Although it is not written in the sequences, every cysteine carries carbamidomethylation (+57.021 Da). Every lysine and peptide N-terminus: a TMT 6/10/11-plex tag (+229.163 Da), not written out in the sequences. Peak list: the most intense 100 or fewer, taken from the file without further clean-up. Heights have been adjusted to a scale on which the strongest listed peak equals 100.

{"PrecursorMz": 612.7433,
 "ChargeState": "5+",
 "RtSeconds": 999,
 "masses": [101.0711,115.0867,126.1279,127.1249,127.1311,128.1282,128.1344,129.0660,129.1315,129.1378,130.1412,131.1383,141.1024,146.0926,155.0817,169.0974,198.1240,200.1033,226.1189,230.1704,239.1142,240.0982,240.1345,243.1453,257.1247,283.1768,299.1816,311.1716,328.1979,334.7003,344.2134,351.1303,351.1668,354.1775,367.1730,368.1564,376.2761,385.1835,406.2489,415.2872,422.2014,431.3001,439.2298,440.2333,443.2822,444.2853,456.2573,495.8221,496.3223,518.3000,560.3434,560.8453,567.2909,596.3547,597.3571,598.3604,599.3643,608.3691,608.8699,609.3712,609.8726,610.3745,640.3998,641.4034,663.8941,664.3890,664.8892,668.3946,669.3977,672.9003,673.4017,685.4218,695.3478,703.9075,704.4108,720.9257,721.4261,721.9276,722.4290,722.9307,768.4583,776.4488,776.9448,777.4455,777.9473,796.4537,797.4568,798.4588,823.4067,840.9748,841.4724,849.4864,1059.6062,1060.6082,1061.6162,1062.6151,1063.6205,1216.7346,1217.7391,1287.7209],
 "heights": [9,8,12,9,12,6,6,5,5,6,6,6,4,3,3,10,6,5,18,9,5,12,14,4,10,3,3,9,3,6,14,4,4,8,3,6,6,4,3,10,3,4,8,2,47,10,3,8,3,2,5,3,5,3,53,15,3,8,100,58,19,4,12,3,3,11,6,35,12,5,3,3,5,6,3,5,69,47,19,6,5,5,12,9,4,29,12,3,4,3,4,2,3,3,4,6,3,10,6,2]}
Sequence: NVPGAQPAAAQQQQPQPEEQKK 0.99
Mods: only the fixed ones
Calculated mass: 3058.6768 Da
Precursor error: +1.1 ppm
Share of listed intensity explained: 87%
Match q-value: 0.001
Protein: Dolichyl-phosphate-mannose--protein mannosyltransferase (CTHT_0008630, G0S039)
Location: 23-44
Fragment assignments: imm(Q) (101.0711), tag reporter (126.1279), tag reporter (127.1249), tag reporter (127.1311), tag reporter (128.1282), tag reporter (128.1344), int GA (129.0660), tag reporter (129.1315), tag reporter (129.1378), tag reporter (130.1412), tag reporter (131.1383), int PA-CO (141.1024), int PG (155.0817), int PA (169.0974), int QP-CO (198.1240), int AQ (200.1033), int QP (226.1189), intact tag (230.1704), int PAA (240.1345), int QQ (257.1247), int PAAA (311.1716), b1 (344.2134), int QQP (354.1775), y1 (376.2761), int QQQ (385.1835), y6^3+ (406.2489), a2 (415.2872), y3^2+ (431.3001), int PAAAQ (439.2298), int PAAAQ isotope (440.2333), b2 (443.2822), b2 isotope (444.2853), y4^2+ (495.8221), y4^2+ isotope (496.3223), y5^2+ (560.3434), y5^2+ isotope (560.8453), int PAAAQQ (567.2909), b4 (597.3571), b4 isotope (598.3604), b4 2nd isotope (599.3643), y6^2+ (608.8699), y6^2+ isotope (609.3712), y6^2+ 2nd isotope (609.8726), y6^2+ 3rd isotope (610.3745), a5 (640.3998), a5 isotope (641.4034), y7-H2O^2+ (663.8941), y7-NH3^2+ (664.3890), y7-NH3^2+ isotope (664.8892), b5 (668.3946), b5 isotope (669.3977), y7^2+ (672.9003), y7^2+ isotope (673.4017), y8^2+ (721.4261), y8^2+ isotope (721.9276), y8^2+ 2nd isotope (722.4290), y8^2+ 3rd isotope (722.9307), a6 (768.4583), y9-H2O^2+ (776.4488), y9-NH3^2+ (776.9448), y9-NH3^2+ isotope (777.4455), y9-NH3^2+ 2nd isotope (777.9473), b6 (796.4537), b6 isotope (797.4568), b6 2nd isotope (798.4588), y10-NH3^2+ (840.9748), y10-NH3^2+ isotope (841.4724), y10^2+ (849.4864), y6 (1216.7346), y6 isotope (1217.7391)

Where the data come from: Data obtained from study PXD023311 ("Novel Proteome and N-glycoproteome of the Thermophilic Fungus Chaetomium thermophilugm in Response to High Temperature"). organism=Thermochaetoides thermophila. The sample: strain: CGMCC 3.17990; material: mycelium; medium: CCM medium; time: 3 days growth; temperature: 30, 50 and 55 °C mixed in one TMT set; fraction: 2. Digestion: trypsin. Fragmentation by HCD; spectra measured on Q Exactive Plus.